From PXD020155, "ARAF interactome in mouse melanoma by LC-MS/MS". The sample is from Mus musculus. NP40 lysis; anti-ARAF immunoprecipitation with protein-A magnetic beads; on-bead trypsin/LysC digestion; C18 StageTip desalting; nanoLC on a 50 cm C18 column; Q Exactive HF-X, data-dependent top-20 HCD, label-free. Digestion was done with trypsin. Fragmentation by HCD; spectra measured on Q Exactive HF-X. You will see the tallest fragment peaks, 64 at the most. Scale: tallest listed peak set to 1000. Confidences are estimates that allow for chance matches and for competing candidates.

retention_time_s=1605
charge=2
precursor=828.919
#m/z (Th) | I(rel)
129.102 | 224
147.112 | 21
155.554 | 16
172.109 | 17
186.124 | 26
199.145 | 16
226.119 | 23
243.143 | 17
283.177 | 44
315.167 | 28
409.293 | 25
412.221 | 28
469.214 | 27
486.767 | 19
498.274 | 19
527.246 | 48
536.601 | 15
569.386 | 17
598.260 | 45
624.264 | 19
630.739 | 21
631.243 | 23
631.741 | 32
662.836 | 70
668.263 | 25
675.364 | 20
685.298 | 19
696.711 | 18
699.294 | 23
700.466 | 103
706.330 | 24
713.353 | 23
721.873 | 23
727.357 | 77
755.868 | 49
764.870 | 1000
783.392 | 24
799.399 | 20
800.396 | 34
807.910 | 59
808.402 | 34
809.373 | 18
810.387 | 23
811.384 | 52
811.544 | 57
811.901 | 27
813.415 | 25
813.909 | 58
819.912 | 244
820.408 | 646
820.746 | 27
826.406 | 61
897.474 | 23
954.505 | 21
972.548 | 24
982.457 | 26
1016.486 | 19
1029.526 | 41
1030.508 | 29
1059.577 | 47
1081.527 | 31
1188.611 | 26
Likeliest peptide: (pyro)-QGSGRESPSLVSREGK
Probability: 0.99
PTMs: cyclisation to pyroglutamate on the N-terminus | Chemical formula: C67H113N23O26 | Monoisotopic mass: 1655.8227 Da | Share of listed intensity explained: 42% | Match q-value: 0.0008 | Protein: Ataxin-2-like protein (Atxn2l, Q7TQH0) | Taxon: Mus musculus | Neutral mass: 1655.823 Da | Stretches of unproven order: Q1-R5, P8-L10, S12-R13
Annotated peaks:
ion	m/z
y1	147.112
y9	972.548
y10	1059.577
y11	1188.611
b5	469.214
b6	598.260
b7	685.298
b10	982.457
b11	1081.527
b13^2	662.836
b14^2	727.357
b15^2	755.868
y1-H2O	129.102
y2-H2O	186.124
y3-H2O	315.167
b7-NH3	668.263
prec-H2O^2	819.912
prec-NH3^2	820.408